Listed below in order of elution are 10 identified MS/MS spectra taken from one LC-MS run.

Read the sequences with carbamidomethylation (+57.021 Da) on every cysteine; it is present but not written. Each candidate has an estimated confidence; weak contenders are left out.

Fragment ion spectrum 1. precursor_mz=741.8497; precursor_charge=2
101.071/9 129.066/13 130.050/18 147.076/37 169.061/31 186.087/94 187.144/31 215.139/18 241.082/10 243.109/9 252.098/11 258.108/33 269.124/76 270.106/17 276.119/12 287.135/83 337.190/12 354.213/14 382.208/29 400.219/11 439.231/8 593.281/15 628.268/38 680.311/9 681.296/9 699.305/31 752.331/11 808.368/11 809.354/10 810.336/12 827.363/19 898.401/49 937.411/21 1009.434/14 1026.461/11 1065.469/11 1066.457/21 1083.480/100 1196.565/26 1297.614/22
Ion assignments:
  147.076 y1 +Q
  276.119 y2 +E
  628.268 y5 +HSQ
  699.305 y6 +A
  827.363 y7 +Q
  898.401 y8 +A
  1026.461 y9 +Q
  1083.480 y10 +G
  1196.565 y11 +L
  1297.614 y12 +T
  186.087 b2 +GQ
  287.135 b3 +T
  400.219 b4 +L
  129.066 y1-H2O
  130.050 y1-NH3
  258.108 y2-H2O
  681.296 y6-H2O
  809.354 y7-H2O
  810.336 y7-NH3
  1009.434 y9-NH3
  1065.469 y10-H2O
  1066.457 y10-NH3
  169.061 b2-NH3
  269.124 b3-H2O
  270.106 b3-NH3
  382.208 b4-H2O
  439.231 b5-H2O
  187.144 internal TL-CO
  215.139 internal TL
  101.071 immonium Q
Peptide call: GQTLGQAQAHSQEQ
Probability: 0.99
Next best: n/a
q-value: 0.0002

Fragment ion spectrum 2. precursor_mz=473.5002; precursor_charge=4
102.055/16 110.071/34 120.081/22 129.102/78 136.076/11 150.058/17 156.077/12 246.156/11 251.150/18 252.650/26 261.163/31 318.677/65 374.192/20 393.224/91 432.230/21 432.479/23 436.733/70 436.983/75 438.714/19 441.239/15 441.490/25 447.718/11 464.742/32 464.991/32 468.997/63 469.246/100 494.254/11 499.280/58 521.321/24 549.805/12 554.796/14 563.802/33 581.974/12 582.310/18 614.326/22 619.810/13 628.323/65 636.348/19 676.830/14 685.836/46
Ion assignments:
  393.224 y3 +ARF
  521.321 y4 +K
  261.163 y4++
  636.348 y5 +D
  318.677 y5++
  447.718 y7++ +EE
  441.239 y14++++
  499.280 b8++
  563.802 b9++ +E
  628.323 b10++ +E
  685.836 b11++ +D
  252.650 y4-NH3++
  374.192 y6-H2O++
  438.714 y7-H2O++
  554.796 b9-H2O++
  619.810 b10-NH3++
  676.830 b11-H2O++
  102.055 a1
  468.997 precursor-H2O++++
  469.246 precursor-NH3++++
  120.081 immonium F
  441.490 y14++++ 13C
Peptide call: EARIRQKDEEDKARF
Probability: 0.90
Next best: n/a
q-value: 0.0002

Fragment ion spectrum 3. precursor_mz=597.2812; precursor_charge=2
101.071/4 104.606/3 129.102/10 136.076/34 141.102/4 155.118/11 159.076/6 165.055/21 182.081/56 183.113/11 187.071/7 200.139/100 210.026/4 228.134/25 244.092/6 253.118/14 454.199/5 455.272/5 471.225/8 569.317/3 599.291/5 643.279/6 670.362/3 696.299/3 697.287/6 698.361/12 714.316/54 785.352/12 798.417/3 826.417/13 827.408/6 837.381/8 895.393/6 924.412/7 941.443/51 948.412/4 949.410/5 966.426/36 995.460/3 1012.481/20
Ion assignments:
  182.081 y1 +Y
  253.118 y2 +A
  895.393 y7
  966.426 y8 +A
  228.134 b2 +NI
  455.272 b4 +AR
  569.317 b5 +N
  698.361 b6 +E
  826.417 b7 +Q
  941.443 b8 +D
  471.225 b8++
  1012.481 b9 +A
  948.412 y8-H2O
  949.410 y8-NH3
  924.412 b8-NH3
  995.460 b9-NH3
  200.139 a2
  670.362 a6
  798.417 a7
  159.076 internal DA-CO
  187.071 internal DA
  244.092 internal NE
  101.071 immonium Q
  136.076 immonium Y
Peptide call: NIARNEQDAY
Probability: 0.99
Next best: n/a
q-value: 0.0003

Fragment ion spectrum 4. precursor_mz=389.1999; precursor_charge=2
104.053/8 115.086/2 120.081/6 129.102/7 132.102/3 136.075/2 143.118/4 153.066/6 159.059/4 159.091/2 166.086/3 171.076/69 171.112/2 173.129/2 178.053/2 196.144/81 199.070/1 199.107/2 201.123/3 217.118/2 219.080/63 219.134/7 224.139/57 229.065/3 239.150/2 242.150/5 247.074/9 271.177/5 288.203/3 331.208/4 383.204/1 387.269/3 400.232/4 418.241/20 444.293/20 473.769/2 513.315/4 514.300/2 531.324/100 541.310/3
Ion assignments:
  132.102 y1 +L
  288.203 y2 +R
  387.269 y3 +V
  444.293 y4 +G
  531.324 y5 +S
  247.074 b2 +DM
  271.177 y2-NH3
  513.315 y5-H2O
  514.300 y5-NH3
  229.065 b2-H2O
  219.080 a2
  400.232 internal SGVR
  104.053 immonium M
Peptide call: DMSGVRL
Probability: 0.99
Next best: n/a
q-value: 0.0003

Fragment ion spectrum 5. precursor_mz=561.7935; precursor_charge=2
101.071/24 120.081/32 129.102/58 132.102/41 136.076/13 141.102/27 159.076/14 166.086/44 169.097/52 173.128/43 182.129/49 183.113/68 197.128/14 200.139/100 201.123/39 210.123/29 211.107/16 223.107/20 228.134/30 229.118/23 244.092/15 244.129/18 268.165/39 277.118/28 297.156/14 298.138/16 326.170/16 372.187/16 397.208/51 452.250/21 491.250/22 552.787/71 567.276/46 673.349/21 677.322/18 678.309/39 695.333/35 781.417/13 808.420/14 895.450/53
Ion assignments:
  166.086 y1 +F
  223.107 y2 +G
  452.250 y4 +KT
  567.276 y5 +D
  695.333 y6 +Q
  808.420 y7 +L
  895.450 y8 +S
  228.134 b2 +QV
  677.322 y6-H2O
  678.309 y6-NH3
  210.123 b2-H2O
  211.107 b2-NH3
  297.156 b3-H2O
  298.138 b3-NH3
  781.417 b7-H2O
  101.071 a1
  200.139 a2
  552.787 precursor-H2O++
  159.076 internal TG
  173.128 internal SL-CO
  183.113 internal SL-H2O
  201.123 internal SL
  244.092 internal QD
  244.129 internal DK
  372.187 internal QDK
  120.081 immonium F
Peptide call: QVSLQDKTGF
Probability: 0.99
Next best: n/a
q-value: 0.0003

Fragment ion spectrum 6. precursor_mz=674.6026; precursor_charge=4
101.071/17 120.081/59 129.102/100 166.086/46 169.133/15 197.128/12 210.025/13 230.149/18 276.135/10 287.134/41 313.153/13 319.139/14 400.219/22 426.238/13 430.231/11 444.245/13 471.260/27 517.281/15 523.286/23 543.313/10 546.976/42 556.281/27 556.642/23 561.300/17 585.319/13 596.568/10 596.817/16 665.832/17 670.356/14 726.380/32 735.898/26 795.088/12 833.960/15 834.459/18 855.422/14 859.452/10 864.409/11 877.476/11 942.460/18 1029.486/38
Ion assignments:
  166.086 y1 +F
  313.153 y2 +F
  556.281 y4 +KD
  726.380 y6 +GI
  855.422 y7 +E
  942.460 y8 +S
  1029.486 y9 +S
  230.149 b2 +TK
  859.452 b8
  430.231 b8++
  735.898 b14++
  523.286 b15+++ +P
  833.960 b16++ +V
  877.476 b17++ +S
  585.319 b17+++
  795.088 b23+++
  169.133 internal PV-CO
  197.128 internal PV
  120.081 immonium F
  834.459 b16++ 13C
Peptide call: TKDKSVAEKNKGPSPVSSEGIKDFF
Probability: 0.90
Next best: n/a
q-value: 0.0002

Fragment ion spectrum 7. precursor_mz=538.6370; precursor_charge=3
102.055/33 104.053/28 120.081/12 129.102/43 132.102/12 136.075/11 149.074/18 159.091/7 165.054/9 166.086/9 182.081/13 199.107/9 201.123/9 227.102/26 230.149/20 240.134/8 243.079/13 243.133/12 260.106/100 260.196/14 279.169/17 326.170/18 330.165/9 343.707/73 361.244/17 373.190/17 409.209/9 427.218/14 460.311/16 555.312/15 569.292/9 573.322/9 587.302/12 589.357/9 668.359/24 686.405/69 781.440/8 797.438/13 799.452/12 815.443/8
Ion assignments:
  132.102 y1 +L
  260.196 y2 +K
  361.244 y3 +T
  460.311 y4 +V
  589.357 y5 +E
  686.405 y6 +P
  343.707 y6++
  815.443 y7 +E
  587.302 b5
  799.452 b7 +VL
  797.438 y7-H2O
  240.134 b2-H2O
  569.292 b5-H2O
  668.359 b6-H2O
  781.440 b7-H2O
  102.055 a1
  230.149 a2
  199.107 internal EP-CO
  201.123 internal TV
  227.102 internal EP
  243.133 internal LE
  326.170 internal PEV
  330.165 internal TVE
  427.218 internal PEVT
  555.312 internal PEVTK
Peptide call: EKTVEVLEPEVTKL
Probability: 0.99
Next best: n/a
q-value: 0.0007

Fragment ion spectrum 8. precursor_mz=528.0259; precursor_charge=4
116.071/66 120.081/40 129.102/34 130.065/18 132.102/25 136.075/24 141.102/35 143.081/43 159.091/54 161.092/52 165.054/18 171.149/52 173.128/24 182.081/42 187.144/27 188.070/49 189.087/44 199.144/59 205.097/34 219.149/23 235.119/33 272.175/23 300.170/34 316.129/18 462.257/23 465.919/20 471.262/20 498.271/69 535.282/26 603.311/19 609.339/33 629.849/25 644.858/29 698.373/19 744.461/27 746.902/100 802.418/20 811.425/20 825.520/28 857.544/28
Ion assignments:
  205.097 y1 +W
  629.849 y10++
  698.373 y11++ +H
  465.919 y11+++
  746.902 y12++ +P
  498.271 y12+++
  811.425 y13++ +E
  603.311 y14+++ +W
  189.087 b2 +ST
  802.418 y13-H2O++
  161.092 a2
  159.091 immonium W
Peptide call: STLWEPHITQRQVEKAW
Probability: 0.90
Next best: n/a
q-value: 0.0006

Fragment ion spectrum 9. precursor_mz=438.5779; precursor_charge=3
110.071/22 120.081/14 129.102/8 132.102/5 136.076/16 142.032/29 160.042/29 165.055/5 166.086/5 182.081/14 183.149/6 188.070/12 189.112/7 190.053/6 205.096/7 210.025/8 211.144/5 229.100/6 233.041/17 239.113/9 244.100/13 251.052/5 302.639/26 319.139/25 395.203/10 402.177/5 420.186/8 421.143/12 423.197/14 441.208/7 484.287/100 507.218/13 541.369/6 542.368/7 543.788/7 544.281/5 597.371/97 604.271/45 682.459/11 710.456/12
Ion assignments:
  182.081 y1 +Y
  319.139 y2 +H
  420.186 y3 +T
  507.218 y4 +S
  604.271 y5 +P
  302.639 y5++
  484.287 b4
  597.371 b5 +L
  710.456 b6 +L
  402.177 y3-H2O
  682.459 a6
  183.149 internal LP-CO
  211.144 internal LP
  239.113 internal TH
  423.197 internal PSTH
  110.071 immonium H
  136.076 immonium Y
Peptide call: RLVDLLPSTHY
Probability: 0.99
Next best: n/a
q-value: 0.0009

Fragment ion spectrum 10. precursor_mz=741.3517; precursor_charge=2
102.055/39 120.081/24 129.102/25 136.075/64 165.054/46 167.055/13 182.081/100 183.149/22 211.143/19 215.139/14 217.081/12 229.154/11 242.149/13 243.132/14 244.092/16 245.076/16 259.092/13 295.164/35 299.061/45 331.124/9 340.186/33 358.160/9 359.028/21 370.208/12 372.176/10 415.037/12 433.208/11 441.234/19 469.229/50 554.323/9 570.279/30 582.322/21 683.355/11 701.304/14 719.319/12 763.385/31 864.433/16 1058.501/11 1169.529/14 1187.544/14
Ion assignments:
  182.081 y1 +Y
  295.164 y2 +L
  763.385 y6
  864.433 y7 +T
  244.092 b3 +GGE
  331.124 b4 +S
  719.319 b8
  1058.501 b11 +PLE
  1187.544 b12 +E
  701.304 b8-H2O
  1169.529 b12-H2O
  340.186 internal PLE
  372.176 internal LEE
  441.234 internal TPLE
  469.229 internal PLEE
  102.055 immonium E
  136.075 immonium Y
Peptide call: GGESSSITPLEELY
Probability: 0.99
Next best: n/a
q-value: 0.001

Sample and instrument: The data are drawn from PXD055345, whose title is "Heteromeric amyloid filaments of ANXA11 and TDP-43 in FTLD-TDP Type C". Taxonomy: Homo sapiens. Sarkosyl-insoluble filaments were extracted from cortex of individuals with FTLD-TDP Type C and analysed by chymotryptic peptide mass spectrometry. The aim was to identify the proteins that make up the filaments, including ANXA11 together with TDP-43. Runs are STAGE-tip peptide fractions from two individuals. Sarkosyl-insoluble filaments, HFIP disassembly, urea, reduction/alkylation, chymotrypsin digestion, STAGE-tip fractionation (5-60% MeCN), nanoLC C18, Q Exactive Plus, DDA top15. Experimental condition: material: prefrontal cortex, sarkosyl-insoluble filament extract; clinical group: FTLD-TDP type C; extract: sarkosyl-insoluble, chymotrypsin digest; fraction: 1. For digestion, chymotrypsin was used. Acquisition: HCD on Q Exactive Plus.